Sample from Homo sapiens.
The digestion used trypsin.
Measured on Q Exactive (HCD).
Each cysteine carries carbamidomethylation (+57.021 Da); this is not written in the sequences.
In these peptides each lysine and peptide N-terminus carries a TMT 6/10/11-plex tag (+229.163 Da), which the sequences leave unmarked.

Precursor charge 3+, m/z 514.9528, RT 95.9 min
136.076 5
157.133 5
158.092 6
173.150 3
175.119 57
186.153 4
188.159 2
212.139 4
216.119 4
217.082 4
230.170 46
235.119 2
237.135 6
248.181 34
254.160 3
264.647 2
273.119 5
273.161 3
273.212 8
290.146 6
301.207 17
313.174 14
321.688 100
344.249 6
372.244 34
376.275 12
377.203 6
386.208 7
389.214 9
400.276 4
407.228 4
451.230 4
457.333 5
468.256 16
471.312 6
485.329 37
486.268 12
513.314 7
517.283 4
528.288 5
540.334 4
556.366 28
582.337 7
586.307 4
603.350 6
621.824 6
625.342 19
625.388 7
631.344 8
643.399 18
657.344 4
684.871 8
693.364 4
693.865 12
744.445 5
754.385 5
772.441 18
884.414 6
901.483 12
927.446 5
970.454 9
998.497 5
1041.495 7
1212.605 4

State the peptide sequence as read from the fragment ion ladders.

For the precursor at m/z 514.9528 in charge state 3+, the neutral mass is 1541.837 Da.

y ladder, read from the C-terminal end, beginning with water plus a proton (19.018):
y1 175.119: +156.101 = R
y2 290.146: +115.027 = D
y3 389.214: +99.068 = V
Last y ion to whole peptide (MH+): 1153.63 = a gap (residues unknown)

b series, read from the N-terminus, beginning at a proton (1.007):
b1 301.207: +300.200 = A with the terminal +229.16
b2 372.244: +71.037 = A
b3 485.329: +113.085 = L/I
b4 556.366: +71.037 = A
b5 643.399: +87.033 = S
b6 772.441: +129.042 = E
b7 901.483: +129.042 = E

Across the two ladders, b 901.483 to the complement of y 389.214: 253.15 = possibly P + R (order not shown)

Sequence with mass gaps: AALASEE<gap 253.15>VDR. L stands for leucine or isoleucine, which have the same mass.

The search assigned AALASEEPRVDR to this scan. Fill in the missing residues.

PR weighs 253.154, for the gap of 253.15.
Total: 1541.836 Da calculated, 1541.837 Da from the precursor.

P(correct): 0.99
Interpreted peaks:
  158.092 y1-NH3+
  175.119 y1+
  217.082 SE internal
  230.170 whole tag
  254.160 PR internal
  264.647 y4-NH3++
  273.119 y2-NH3+
  273.161 y4++
  273.212 a1+
  290.146 y2+
  301.207 b1+
  313.174 y5-NH3++
  321.688 y5++
  344.249 a2+
  372.244 b2+
  377.203 y6-H2O++
  386.208 y6++
  389.214 y3+
  457.333 a3+
  468.256 PRVD internal
  485.329 b3+
  528.288 y4-NH3+
  556.366 b4+
  586.307 y10++
  621.824 y11++
  625.342 y5-NH3+
  625.388 b5-H2O+
  643.399 b5+
  684.871 b11++
  744.445 a6+
  754.385 y6-NH3+
  772.441 b6+
  901.483 b7+
  970.454 y8-NH3+
  1041.495 y9-NH3+